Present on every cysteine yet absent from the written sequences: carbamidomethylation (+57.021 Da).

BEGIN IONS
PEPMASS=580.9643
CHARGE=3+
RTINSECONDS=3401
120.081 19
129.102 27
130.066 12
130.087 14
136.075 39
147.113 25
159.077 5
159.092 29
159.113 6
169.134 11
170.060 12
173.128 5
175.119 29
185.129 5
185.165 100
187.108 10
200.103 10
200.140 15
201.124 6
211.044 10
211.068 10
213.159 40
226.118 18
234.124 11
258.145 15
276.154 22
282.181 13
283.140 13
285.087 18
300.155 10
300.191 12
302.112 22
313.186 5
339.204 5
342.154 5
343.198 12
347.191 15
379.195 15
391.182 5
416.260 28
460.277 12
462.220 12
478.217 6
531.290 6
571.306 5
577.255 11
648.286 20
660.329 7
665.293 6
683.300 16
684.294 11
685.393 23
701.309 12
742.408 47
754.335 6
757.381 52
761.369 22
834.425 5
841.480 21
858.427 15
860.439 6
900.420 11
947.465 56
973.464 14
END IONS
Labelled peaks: no ion series assigned
ID: no peptide assigned

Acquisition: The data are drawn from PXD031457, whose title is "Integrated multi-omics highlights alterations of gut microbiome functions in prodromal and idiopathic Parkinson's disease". Multi-omics study (metagenomics, metatranscriptomics, metabolomics and metaproteomics) of fecal microbiomes from people with Parkinson's disease, people with idiopathic REM sleep behaviour disorder (a prodrome of Parkinson's disease) and healthy controls. These runs are label-free metaproteomics of stool samples, aimed at functional differences of the gut microbiome between the groups. The sample: organism: human gut metagenome; material: feces. Enzyme used for proteolysis: trypsin. The mass spectrometer used for acquisition was Q Exactive HF.